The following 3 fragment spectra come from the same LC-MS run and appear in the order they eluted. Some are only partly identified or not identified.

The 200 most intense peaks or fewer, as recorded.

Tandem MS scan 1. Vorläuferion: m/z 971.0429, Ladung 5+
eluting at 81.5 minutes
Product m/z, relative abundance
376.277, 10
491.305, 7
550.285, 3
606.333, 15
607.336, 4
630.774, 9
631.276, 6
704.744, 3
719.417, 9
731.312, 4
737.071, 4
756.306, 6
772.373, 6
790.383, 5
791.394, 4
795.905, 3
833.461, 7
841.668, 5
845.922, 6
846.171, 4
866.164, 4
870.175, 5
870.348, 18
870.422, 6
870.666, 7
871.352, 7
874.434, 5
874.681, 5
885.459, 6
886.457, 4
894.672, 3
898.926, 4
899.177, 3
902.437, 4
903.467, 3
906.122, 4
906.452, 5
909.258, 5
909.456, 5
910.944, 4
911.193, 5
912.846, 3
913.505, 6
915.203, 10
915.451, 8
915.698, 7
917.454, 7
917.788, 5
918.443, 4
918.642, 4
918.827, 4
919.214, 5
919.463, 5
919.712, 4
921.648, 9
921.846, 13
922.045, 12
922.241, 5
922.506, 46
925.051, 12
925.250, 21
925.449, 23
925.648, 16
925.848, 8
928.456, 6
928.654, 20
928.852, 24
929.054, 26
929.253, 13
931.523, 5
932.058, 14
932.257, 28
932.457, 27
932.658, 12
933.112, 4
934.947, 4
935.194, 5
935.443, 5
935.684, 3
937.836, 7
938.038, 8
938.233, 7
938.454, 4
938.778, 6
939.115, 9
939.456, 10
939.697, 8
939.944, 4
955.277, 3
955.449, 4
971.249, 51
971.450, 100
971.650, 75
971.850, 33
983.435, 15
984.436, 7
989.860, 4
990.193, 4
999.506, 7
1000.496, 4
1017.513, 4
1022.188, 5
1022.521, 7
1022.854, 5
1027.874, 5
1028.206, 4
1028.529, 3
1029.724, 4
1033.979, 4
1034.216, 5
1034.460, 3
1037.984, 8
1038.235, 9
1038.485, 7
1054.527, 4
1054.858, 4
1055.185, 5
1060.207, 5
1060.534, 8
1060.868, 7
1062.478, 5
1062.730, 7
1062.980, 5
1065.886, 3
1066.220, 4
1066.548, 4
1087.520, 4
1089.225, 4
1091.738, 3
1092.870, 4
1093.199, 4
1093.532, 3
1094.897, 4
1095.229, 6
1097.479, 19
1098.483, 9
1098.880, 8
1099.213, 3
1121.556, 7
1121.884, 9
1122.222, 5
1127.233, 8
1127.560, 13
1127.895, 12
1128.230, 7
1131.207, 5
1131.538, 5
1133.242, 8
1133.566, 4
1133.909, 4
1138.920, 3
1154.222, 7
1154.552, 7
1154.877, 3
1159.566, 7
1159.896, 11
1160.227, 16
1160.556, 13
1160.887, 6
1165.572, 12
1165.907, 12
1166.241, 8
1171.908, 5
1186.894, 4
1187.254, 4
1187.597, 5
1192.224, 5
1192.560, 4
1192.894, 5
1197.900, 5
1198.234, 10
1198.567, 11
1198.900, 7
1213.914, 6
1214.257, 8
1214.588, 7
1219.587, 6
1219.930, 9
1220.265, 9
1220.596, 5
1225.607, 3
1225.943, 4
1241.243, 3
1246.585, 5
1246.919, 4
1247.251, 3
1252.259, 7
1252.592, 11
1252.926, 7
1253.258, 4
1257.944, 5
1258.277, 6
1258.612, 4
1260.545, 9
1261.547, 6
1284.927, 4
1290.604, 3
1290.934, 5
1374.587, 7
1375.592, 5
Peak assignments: 376.277 is y1, 491.305 is y2, 550.285 is y7^2, 606.333 is y3, 607.336 is y3+i, 719.417 is y4, 756.306 is b4, 772.373 is b5-H3PO4, 833.461 is y5, 870.348 is b5, 871.352 is b5+i, 885.459 is b6-H3PO4, 886.457 is b6-H3PO4+i, 983.435 is b6, 984.436 is b6+i, 999.506 is b7-H3PO4, 1092.870 is y21^3, 1093.199 is y21^3+i, 1093.532 is y21^3+2i, 1097.479 is b7, 1098.483 is b7+i, 1197.900 is y24^3, 1198.234 is y24^3+i, 1198.567 is y24^3+2i, 1198.900 is y24^3+3i, 1252.259 is y25^3, 1252.592 is y25^3+i, 1252.926 is y25^3+2i, 1253.258 is y25^3+3i, 1260.545 is b8, 1261.547 is b8+i, 1374.587 is b9, 1375.592 is b9+i
Rank 1: [TMT6plex]-TS[Phospho]EENINYNSNNS[Phospho]NENS[Phospho]VQDK[TMT6plex]K[TMT6plex]SVEEHNIDDK[TMT6plex]
Match confidence: 0.25
Runners-up: [TMT6plex]-TS[Phospho]EENINYNSNNS[Phospho]NENSVQDK[TMT6plex]K[TMT6plex]S[Phospho]VEEHNIDDK[TMT6plex] 0.15; [TMT6plex]-TS[Phospho]EENINYNSNNSNENS[Phospho]VQDK[TMT6plex]K[TMT6plex]S[Phospho]VEEHNIDDK[TMT6plex] 0.15; [TMT6plex]-T[Phospho]SEENINYNSNNS[Phospho]NENS[Phospho]VQDK[TMT6plex]K[TMT6plex]SVEEHNIDDK[TMT6plex] 0.05

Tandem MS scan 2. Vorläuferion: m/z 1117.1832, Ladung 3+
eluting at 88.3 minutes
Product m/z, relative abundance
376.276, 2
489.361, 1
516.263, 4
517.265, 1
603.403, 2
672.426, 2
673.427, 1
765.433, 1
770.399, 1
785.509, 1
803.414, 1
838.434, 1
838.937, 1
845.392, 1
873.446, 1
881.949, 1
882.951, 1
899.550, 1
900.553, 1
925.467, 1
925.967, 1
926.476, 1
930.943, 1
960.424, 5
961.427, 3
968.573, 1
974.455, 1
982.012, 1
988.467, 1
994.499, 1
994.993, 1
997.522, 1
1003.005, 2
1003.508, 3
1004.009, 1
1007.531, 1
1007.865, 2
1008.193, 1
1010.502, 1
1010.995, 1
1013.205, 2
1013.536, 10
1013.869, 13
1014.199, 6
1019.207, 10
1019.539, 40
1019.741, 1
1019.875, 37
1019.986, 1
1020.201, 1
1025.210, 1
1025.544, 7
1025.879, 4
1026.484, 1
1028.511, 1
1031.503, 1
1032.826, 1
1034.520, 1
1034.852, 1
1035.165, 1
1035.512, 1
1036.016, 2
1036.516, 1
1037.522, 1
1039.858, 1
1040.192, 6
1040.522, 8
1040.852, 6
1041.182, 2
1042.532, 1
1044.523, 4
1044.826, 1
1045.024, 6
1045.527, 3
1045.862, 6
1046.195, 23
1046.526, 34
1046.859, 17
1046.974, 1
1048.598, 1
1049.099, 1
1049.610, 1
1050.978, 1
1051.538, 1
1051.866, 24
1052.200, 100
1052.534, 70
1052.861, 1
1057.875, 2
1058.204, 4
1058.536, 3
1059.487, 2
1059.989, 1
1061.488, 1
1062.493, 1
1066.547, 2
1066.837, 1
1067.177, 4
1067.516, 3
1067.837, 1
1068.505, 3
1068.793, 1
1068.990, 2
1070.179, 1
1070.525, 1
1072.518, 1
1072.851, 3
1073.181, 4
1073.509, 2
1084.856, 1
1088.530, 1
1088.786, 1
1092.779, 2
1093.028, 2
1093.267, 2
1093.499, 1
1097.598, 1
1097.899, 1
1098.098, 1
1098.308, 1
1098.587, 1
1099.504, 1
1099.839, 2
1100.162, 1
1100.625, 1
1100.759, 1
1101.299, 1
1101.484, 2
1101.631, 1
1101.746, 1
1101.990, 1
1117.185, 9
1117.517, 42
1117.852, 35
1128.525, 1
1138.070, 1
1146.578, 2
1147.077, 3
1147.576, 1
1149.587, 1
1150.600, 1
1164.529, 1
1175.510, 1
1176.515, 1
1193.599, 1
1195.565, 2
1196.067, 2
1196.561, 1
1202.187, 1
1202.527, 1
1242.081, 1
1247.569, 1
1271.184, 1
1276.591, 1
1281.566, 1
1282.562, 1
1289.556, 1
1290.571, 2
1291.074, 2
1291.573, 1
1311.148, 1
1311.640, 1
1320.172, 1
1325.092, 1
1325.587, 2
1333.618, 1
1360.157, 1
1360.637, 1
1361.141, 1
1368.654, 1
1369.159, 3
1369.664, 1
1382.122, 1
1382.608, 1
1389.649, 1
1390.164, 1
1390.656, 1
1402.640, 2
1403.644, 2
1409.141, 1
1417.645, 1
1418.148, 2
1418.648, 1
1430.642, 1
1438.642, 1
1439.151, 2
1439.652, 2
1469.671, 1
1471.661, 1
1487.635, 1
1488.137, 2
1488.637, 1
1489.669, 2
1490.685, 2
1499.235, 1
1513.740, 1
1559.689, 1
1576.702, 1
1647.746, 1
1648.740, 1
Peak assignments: 376.276 is y1, 489.361 is y2, 516.263 is b3, 517.265 is b3+i, 603.403 is y3, 672.426 is y4-H3PO4, 673.427 is y4-H3PO4+i, 770.399 is y4, 785.509 is y5-H3PO4, 838.434 is y10-H3PO4^2, 838.937 is y10-H3PO4^2+i, 845.392 is b6, 881.949 is y11-H3PO4^2, 899.550 is y6-H3PO4, 900.553 is y6-H3PO4+i, 925.467 is y12-H3PO4^2, 925.967 is y12-H3PO4^2+i, 926.476 is y12-H3PO4^2+2i, 930.943 is y11^2, 960.424 is b7, 961.427 is b7+i, 974.455 is y12^2, 982.012 is y13-H3PO4^2, 994.499 is b15-NH3^2, 994.993 is b15-NH3^2+i, 997.522 is y6, 1003.005 is b15^2, 1003.508 is b15^2+i, 1004.009 is b15^2+2i, 1044.523 is b16-H3PO4^2, 1045.024 is b16-H3PO4^2+i, 1045.527 is b16-H3PO4^2+2i, 1066.547 is y7-H3PO4, 1117.185 is parent^3, 1146.578 is y16-H3PO4^2, 1147.077 is y16-H3PO4^2+i, 1147.576 is y16-H3PO4^2+2i, 1164.529 is y7, 1175.510 is b9, 1176.515 is b9+i, 1195.565 is y16^2, 1196.067 is y16^2+i, 1196.561 is y16^2+2i, 1247.569 is y8-H3PO4, 1281.566 is b19-H2O^2, 1289.556 is b10, 1290.571 is b19^2, 1291.074 is b19^2+i, 1291.573 is b19^2+2i, 1325.092 is b20-H3PO4^2, 1325.587 is b20-H3PO4^2+i, 1368.654 is y20-H3PO4^2, 1369.159 is y20-H3PO4^2+i, 1369.664 is y20-H3PO4^2+2i, 1402.640 is b11, 1403.644 is b11+i, 1409.141 is y20-NH3^2, 1417.645 is y20^2, 1418.148 is y20^2+i, 1418.648 is y20^2+2i, 1438.642 is b22-H3PO4^2, 1439.151 is b22-H3PO4^2+i, 1439.652 is b22-H3PO4^2+2i, 1471.661 is b12-H2O, 1487.635 is b22^2, 1488.137 is b22^2+i, 1488.637 is b22^2+2i, 1489.669 is b12, 1490.685 is b12+i, 1559.689 is b13-NH3, 1576.702 is b13, 1647.746 is b14, 1648.740 is b14+i
Rank 1: [TMT6plex]-GNDNTNDTNNLSSAK[TMT6plex]T[Phospho]S[Phospho]NIS[Phospho]NLK[TMT6plex]
Match confidence: 0.80
Runners-up: [TMT6plex]-GNDNTNDTNNLSS[Phospho]AK[TMT6plex]TS[Phospho]NIS[Phospho]NLK[TMT6plex] 0.10
Species: Plasmodium falciparum

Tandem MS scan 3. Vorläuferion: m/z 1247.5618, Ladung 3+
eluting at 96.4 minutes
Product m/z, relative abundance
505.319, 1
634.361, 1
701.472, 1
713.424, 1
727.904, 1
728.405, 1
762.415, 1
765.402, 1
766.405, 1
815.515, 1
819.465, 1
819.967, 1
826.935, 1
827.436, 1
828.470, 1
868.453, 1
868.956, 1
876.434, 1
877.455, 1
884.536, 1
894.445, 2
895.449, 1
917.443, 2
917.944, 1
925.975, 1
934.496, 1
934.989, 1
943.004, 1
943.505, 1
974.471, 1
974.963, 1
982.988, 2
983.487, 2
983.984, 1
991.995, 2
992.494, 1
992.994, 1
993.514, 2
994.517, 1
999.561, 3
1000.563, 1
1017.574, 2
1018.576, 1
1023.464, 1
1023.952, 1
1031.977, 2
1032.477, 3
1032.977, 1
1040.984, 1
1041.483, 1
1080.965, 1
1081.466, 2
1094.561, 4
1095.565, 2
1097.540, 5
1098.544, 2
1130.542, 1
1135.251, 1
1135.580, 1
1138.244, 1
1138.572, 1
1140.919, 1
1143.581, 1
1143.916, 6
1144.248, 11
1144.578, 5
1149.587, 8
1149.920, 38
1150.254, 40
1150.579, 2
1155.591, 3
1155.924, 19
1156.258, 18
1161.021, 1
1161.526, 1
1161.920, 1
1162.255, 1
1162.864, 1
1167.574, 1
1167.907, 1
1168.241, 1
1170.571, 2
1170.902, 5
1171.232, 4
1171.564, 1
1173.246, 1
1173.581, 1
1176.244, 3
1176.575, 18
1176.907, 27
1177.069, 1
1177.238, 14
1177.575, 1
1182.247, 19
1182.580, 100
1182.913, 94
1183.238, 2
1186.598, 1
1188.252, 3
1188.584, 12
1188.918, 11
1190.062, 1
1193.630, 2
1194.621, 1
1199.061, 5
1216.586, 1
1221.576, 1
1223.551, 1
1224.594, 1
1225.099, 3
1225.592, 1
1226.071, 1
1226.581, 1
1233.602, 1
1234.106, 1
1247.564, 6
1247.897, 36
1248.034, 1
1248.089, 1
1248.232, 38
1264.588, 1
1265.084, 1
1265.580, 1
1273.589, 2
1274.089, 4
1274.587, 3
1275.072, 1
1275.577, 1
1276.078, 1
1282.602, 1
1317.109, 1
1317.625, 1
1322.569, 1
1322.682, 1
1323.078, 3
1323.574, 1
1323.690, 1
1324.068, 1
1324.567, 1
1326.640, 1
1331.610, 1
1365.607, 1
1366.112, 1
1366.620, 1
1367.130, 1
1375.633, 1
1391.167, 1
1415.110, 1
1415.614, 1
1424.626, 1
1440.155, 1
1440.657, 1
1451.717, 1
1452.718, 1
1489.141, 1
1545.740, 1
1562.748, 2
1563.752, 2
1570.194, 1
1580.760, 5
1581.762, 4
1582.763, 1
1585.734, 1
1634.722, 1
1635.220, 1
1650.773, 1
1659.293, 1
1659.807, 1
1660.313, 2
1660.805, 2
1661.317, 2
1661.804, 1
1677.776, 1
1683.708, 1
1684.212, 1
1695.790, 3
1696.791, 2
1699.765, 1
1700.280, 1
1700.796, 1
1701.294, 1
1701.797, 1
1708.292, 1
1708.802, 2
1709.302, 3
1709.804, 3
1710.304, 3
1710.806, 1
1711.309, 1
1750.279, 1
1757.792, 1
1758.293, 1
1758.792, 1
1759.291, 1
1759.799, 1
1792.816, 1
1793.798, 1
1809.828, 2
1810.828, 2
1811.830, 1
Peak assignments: 505.319 is y2, 634.361 is y3, 701.472 is b2, 727.904 is b6^2, 728.405 is b6^2+i, 762.415 is b7-H3PO4^2, 765.402 is y4, 766.405 is y4+i, 815.515 is b3, 826.935 is b8-H3PO4^2, 827.436 is b8-H3PO4^2+i, 876.434 is y5-H2O, 884.536 is b4-H3PO4, 894.445 is y5, 895.449 is y5+i, 917.443 is b9-H3PO4^2, 917.944 is b9-H3PO4^2+i, 974.471 is b10-H3PO4^2, 993.514 is y6, 994.517 is y6+i, 999.561 is b5-H3PO4, 1000.563 is b5-H3PO4+i, 1031.977 is b11-H3PO4^2, 1032.477 is b11-H3PO4^2+i, 1032.977 is b11-H3PO4^2+2i, 1080.965 is b11^2, 1081.466 is b11^2+i, 1094.561 is y7, 1095.565 is y7+i, 1097.540 is b5, 1098.544 is b5+i, 1161.021 is b13-H3PO4^2, 1161.526 is b13-H3PO4^2+i, 1193.630 is y8, 1247.564 is parent^3, 1273.589 is y17-H3PO4^2, 1274.089 is y17-H3PO4^2+i, 1274.587 is y17-H3PO4^2+2i, 1275.072 is b15-H3PO4^2, 1275.577 is b15-H3PO4^2+i, 1276.078 is b15-H3PO4^2+2i, 1322.569 is y17^2, 1322.682 is y9, 1323.690 is y9+i, 1415.110 is b17-H2O^2, 1415.614 is b17-H2O^2+i, 1451.717 is y10, 1452.718 is y10+i, 1562.748 is y11-H2O, 1563.752 is y11-H2O+i, 1580.760 is y11, 1581.762 is y11+i, 1582.763 is y11+2i, 1677.776 is y12-H2O, 1695.790 is y12, 1696.791 is y12+i, 1792.816 is y13-NH3, 1809.828 is y13, 1810.828 is y13+i, 1811.830 is y13+2i
Rank 1: [TMT6plex]-NK[TMT6plex]NS[Phospho]DK[TMT6plex]S[Phospho]ET[Phospho]NDEEEVTVEMEEK[TMT6plex]
Match confidence: 0.90
Runners-up: n/a
Chemical formula: C134[13C]16H249N32[15N]4O65P3S
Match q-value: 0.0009
Species: Plasmodium falciparum

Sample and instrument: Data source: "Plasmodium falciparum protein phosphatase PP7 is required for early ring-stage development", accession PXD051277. Sample species: Plasmodium falciparum 3D7. The enzyme used for digestion was trypsin. MS instrument: Orbitrap Eclipse | fragmentation: CID.